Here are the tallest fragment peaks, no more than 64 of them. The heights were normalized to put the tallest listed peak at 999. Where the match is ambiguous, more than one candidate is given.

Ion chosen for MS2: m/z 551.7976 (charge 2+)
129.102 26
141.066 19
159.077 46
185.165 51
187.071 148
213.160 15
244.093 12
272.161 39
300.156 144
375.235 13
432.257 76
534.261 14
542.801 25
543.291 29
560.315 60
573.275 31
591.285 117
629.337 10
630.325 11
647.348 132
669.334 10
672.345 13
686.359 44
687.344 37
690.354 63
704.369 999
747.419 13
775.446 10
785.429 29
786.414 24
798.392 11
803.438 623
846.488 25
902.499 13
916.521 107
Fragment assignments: 375.235 is y3 +SRL, 432.257 is y4 +G, 560.315 is y5 +Q, 647.348 is y6 +S, 704.369 is y7 +G, 803.438 is y8 +V, 916.521 is y9 +I, 187.071 is b2 +GE, 300.156 is b3 +I, 629.337 is y6-H2O, 630.325 is y6-NH3, 686.359 is y7-H2O, 687.344 is y7-NH3, 785.429 is y8-H2O, 786.414 is y8-NH3, 159.077 is a2, 272.161 is a3, 185.165 is int. IV-CO, 213.160 is int. IV
Candidates:
  GEIVGSQGSRL [0.99]
PTMs: none
Formula: C45H79N15O17
Theoretical neutral mass: 1101.5778 Da
Precursor error: +2.5 ppm
Backbone bonds with an ion: 7 of 10
Protein: Copine-8 (CPNE8, Q86YQ8)
Position in protein: 121-131
Precursor neutral mass: 1101.581 Da
Residues whose order the peaks leave open: G1-E2, S9-L11

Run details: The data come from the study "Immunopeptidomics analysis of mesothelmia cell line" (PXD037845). The biological source of the sample is Homo sapiens. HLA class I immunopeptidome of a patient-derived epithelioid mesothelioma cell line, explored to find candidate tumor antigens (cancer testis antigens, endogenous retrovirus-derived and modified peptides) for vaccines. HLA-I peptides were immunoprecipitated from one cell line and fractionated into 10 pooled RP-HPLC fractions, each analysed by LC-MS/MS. Digestion protocol: none (no protease). The instrument in this experiment was Orbitrap Fusion.